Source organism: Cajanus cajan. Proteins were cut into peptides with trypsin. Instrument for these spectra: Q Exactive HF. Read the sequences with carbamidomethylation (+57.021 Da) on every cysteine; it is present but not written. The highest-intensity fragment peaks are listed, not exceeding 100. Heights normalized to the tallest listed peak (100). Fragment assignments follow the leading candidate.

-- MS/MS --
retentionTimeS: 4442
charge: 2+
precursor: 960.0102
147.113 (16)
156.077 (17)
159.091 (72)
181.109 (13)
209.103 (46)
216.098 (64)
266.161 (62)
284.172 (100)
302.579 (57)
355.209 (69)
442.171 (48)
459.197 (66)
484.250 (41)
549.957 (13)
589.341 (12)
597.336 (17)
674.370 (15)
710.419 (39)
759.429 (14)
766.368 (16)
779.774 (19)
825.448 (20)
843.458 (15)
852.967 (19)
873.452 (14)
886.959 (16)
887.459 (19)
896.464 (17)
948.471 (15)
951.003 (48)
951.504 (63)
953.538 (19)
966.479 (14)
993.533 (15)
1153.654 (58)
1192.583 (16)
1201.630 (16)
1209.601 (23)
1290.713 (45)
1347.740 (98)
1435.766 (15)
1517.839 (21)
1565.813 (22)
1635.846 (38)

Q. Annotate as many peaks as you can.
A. y1 147.113 | y2 284.172 | y3 355.209 | y4 484.250 | y5 597.336 | y6 710.419 | y7 825.448 | y8 953.538 | y10 1153.654 | y11 1290.713 | y12 1347.740 | y12(2+) 674.370 | y14 1517.839 | y14(2+) 759.429 | b2 216.098 | b4 459.197 | b7 766.368 | b9 966.479 | b11 1209.601 | b13 1435.766 | b15 1635.846 | b16(2+) 886.959 | y2-18 266.161 | y15-18(2+) 843.458 | b4-17 442.171 | b9-18 948.471 | b11-17 1192.583 | precursor-18(2+) 951.003 | precursor-17(2+) 951.504 | int. AH-28 181.109 | int. AH 209.103 | imm W 159.091 | b16(2+) iso1 887.459

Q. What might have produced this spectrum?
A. TNWGIGHSIKDILEAHK
Probability correct: 0.99
Alternative assignments: none

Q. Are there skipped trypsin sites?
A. 1; cleavage was missed after K10.

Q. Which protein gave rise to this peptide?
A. Photosystem I P700 chlorophyll a apoprotein A1 (psaA, A0A1D8DD66), residues 311 to 327; it is shared, with other genes numbering 3.

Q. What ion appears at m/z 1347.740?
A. It is y12 at m/z 1347.740: the last 12 residues (GHSIKDILEAHK), charge 1+.

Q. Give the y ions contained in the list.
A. y1, y2, y3, y4, y5, y6, y7, y8, y10, y11, y12 and y14.